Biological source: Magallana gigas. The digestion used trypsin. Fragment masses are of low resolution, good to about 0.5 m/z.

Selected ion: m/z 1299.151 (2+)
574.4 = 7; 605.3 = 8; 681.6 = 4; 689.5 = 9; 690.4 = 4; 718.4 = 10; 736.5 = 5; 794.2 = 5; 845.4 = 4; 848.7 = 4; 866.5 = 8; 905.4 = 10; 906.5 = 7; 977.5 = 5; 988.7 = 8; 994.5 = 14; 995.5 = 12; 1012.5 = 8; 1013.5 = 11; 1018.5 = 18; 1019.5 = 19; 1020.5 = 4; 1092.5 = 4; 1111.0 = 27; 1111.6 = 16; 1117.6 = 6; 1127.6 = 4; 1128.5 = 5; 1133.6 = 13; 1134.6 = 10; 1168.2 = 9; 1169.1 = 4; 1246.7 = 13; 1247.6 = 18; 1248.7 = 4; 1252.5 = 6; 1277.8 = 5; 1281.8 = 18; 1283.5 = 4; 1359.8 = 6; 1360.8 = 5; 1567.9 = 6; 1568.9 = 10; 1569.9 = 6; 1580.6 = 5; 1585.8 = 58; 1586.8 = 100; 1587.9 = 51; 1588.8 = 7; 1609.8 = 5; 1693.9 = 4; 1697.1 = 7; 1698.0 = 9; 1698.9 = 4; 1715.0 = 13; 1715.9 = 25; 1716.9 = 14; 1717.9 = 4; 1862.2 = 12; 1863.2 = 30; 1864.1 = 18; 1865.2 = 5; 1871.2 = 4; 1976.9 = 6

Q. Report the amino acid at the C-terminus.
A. Lysine, K.

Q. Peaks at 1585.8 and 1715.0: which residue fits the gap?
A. The residue matching the gap of 129.2 is glutamate (E), residue mass 129.0.

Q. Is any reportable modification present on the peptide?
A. No, none to report.

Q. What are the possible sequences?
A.
1. VYDSGTIFEPEILDITDDDLKAK, confident, 99%

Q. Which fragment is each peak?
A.
574.4 y5
605.3 b6-H2O
689.5 y6
690.4 y6 isotope
718.4 b7-H2O
736.5 b7
866.5 b8-NH3
905.4 y8
906.5 y8 isotope
994.5 b9-H2O
1012.5 b9
1018.5 y9
1092.5 b10-NH3
1111.0 y20++
1133.6 y10
1134.6 y10 isotope
1168.2 y21++
1246.7 y11
1359.8 y12
1360.8 y12 isotope
1567.9 y14-H2O
1568.9 y14-NH3
1569.9 y14-NH3 isotope
1585.8 y14
1697.1 y15-H2O
1698.0 y15-NH3
1698.9 y15-NH3 isotope
1715.0 y15
1862.2 y16

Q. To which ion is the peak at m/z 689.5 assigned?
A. You are looking at y6 at m/z 689.5, which corresponds to the last 6 residues (DDLKAK), charge 1+.

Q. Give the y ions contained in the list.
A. y5, y6, y8, y9, y10, y11, y12, y14, y15, y16, y20 and y21.